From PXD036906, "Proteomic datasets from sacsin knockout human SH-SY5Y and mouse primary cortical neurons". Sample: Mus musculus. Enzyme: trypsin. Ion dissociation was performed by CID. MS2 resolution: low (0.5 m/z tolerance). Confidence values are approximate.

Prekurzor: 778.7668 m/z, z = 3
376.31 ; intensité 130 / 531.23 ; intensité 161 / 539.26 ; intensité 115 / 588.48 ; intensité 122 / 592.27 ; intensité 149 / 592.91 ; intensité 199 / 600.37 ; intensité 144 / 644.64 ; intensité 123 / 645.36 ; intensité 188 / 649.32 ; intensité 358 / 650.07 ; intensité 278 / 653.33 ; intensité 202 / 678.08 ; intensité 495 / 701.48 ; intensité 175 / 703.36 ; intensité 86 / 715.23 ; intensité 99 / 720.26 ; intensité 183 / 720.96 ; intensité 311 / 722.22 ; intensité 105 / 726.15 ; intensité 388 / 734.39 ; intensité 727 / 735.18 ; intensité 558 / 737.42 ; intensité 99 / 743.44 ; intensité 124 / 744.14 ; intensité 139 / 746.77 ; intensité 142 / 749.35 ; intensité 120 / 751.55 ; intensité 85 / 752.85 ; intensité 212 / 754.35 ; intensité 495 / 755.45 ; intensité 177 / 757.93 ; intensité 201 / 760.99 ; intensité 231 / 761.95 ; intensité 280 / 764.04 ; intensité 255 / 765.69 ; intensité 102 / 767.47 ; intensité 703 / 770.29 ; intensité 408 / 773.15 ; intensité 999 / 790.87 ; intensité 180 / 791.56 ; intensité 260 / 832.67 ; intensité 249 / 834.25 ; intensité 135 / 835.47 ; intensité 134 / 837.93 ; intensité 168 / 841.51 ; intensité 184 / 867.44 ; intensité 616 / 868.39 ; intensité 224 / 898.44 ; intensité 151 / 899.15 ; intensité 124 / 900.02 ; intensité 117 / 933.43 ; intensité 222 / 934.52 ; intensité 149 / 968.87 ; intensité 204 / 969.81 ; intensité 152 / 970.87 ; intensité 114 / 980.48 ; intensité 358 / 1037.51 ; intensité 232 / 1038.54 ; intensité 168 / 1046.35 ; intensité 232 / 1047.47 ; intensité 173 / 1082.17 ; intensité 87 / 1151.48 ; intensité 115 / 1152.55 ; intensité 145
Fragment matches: y1 +K(tmt) = 376.31 | y2 +Y = 539.26 | y3 +N = 653.33 | y4 +T = 754.35 | y5 +I = 867.44 | y6 +I = 980.48 | y7 +G = 1037.51 | y8 +N = 1151.48 | y10^2 +IH = 701.48 | b5 = 834.25 | b6 +V = 933.43 | b8^2 +IH = 592.27 | b9^2 +N = 649.32 | b10^2 +G = 678.08 | b11^2 +I = 734.39 | b12^2 +I = 790.87 | b13^2 +T = 841.51 | b14^2 +N = 898.44 | y4+i = 755.45 | y5+i = 868.39 | b6+i = 934.52 | y7+i = 1038.54
Peptide: (tmt)-DNEFVVIHNGIITNYK(tmt) (confidence 0.99)
Modifications: a TMT 6/10/11-plex tag on the N-terminus and a TMT 6/10/11-plex tag on K16 | Chemical formula: C101[13C]8H170N24[15N]2O30 | Theoretical neutral mass: 2333.2785 Da | Precursor error: +0.0 ppm | Explained intensity: 38% | Cleavages seen: 10 of 15 | Observed mass: 2333.279 Da | Order not fixed by the main ion series: D1-V5, I7-H8